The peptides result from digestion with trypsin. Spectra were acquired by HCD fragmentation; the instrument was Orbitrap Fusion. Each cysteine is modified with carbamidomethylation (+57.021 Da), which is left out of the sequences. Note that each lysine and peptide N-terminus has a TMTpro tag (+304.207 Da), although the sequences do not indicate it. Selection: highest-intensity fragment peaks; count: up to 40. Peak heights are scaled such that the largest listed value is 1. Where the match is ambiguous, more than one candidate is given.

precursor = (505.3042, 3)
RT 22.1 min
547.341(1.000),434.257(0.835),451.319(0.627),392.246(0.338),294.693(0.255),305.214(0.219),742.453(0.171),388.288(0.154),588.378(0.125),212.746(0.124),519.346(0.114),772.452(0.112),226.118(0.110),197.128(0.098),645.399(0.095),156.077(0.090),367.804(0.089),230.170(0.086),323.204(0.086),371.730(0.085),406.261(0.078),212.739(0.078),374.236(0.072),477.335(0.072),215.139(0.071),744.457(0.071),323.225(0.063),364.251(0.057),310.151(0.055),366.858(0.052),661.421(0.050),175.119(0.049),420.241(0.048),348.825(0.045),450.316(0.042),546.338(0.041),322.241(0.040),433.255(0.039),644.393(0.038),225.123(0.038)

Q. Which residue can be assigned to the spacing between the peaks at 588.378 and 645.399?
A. A gap of 57.021 fits glycine (G), residue mass 57.021.

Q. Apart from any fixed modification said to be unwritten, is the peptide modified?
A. No modification to report.

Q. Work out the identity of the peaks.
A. 451.319 [y1 +K], 588.378 [y2 +H], 294.693 [y2²⁺], 645.399 [y3 +G], 323.204 [y3²⁺], 742.453 [y4 +P], 371.730 [y4²⁺], 434.257 [b1 +E], 547.341 [b2 +L], 644.393 [b3 +P], 772.452 [b4 +Q], 406.261 [a1], 519.346 [a2], 744.457 [a4], 226.118 [int(PQ)], 305.214 [cleaved tag]

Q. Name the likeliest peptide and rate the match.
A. ELPQPGHK
ID confidence: 99%

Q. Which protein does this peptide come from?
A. ubiquitinyl hydrolase 1 (Otud7a, A0ABK0LYK0), residues 90 to 97 (other genes whose proteins hold it: 1).

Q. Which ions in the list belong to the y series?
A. y1, y2, y3 and y4.

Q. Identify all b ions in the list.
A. b1, b2, b3 and b4.

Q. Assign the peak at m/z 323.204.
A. m/z 323.204 is due to y3²⁺, that is, the last 3 residues (GHK), charge 2+.